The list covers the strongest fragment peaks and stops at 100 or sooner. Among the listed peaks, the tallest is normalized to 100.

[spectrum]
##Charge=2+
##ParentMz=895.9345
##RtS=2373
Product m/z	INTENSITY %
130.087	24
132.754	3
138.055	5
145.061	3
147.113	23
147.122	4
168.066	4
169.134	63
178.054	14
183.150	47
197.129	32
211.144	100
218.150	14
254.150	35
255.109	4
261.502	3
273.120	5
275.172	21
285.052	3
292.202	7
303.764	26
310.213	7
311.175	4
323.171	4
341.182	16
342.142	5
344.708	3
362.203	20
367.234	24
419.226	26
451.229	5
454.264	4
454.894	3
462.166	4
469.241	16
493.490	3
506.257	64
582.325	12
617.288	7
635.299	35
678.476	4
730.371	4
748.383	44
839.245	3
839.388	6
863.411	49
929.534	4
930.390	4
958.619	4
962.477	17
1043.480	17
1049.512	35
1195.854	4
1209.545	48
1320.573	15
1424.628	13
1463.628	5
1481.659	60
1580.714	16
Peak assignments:
147.113	y1 +K
218.150	y2 +A
275.172	y3 +G
362.203	y4 +S
419.226	y5 +G
506.257	y6 +S
635.299	y7 +E
748.383	y8 +L
863.411	y9 +D
962.477	y10 +V
1049.512	y11 +S
1209.545	y12 +C[Carbamidomethyl]
1424.628	y14 +SQ
1481.659	y15 +G
1580.714	y16 +V
839.388	y17++ +P
211.144	b2 +LP
310.213	b3 +V
367.234	b4 +G
454.264	b5 +S
582.325	b6 +Q
1043.480	b10
130.087	y1-NH3
617.288	y7-H2O
730.371	y8-H2O
1320.573	y13-NH3
292.202	b3-H2O
183.150	a2
145.061	GS internal
169.134	PV-CO internal
197.129	PV internal
254.150	PVG internal
255.109	GSQ-H2O internal
273.120	GSQ internal
341.182	PVGS internal
462.166	C[Carbamidomethyl]SVD internal
469.241	PVGSQ internal
ID: LPVGSQC[Carbamidomethyl]SVDLESGSGAK
How sure: very high, 99%
Mods: carbamidomethylation on C7
Formula: C73H123N21O29S
Theoretical neutral mass: 1789.8516 Da
Precursor mass error: +1.6 ppm
Explained intensity: 89%
Cleavages seen: 17 of 17
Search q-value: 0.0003
Source protein: Tenascin (TNC, A0A3Q2HD92)
Residues: 58-75
Order not fixed by the main ion series: none

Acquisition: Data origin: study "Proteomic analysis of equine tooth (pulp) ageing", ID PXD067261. Sample organism: Equus caballus. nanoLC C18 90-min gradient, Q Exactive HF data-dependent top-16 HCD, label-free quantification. Conditions of this sample: material: dental pulp of cheek tooth; extract: guanidine hydrochloride extract. The protease here was trypsin. Analysis was carried out on Q Exactive HF.